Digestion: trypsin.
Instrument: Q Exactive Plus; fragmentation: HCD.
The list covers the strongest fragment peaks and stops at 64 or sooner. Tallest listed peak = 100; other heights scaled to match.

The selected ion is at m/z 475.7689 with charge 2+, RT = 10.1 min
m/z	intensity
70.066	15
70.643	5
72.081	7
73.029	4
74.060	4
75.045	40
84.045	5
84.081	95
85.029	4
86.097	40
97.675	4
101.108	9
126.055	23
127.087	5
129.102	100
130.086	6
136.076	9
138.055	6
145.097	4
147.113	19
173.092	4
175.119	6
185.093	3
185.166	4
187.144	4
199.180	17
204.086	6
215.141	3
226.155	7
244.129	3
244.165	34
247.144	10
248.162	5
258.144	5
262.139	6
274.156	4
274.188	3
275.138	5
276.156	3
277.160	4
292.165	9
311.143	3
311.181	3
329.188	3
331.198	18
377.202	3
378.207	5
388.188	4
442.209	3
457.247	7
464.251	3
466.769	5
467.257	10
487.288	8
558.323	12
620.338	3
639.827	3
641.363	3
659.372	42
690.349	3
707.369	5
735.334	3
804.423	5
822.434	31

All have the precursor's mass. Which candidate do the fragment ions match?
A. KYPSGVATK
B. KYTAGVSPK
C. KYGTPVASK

B; KYTAGVSPK. For the b and y ions, the match counts are 6 for A, 12 for B and 5 for C.

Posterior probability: 99%
Fragment annotation:
y(1): 147.113
y(2): 244.165
y(3): 331.198
y(5): 487.288
y(6): 558.323
y(7): 659.372
y(8): 822.434
b(2): 292.165
b(4): 464.251
b(6): 620.338
b(7): 707.369
b(8): 804.423
y(1)-H2O: 129.102
y(1)-NH3: 130.086
y(2)-H2O: 226.155
y(7)-H2O: 641.363
b(2)-H2O: 274.156
b(2)-NH3: 275.138
b(7)-NH3: 690.349
a(1): 101.108
parent-NH3^2: 467.257
int(GVS): 244.129
P immonium: 70.066
V immonium: 72.081
T immonium: 74.060
K-NH3 immonium: 84.081
Y immonium: 136.076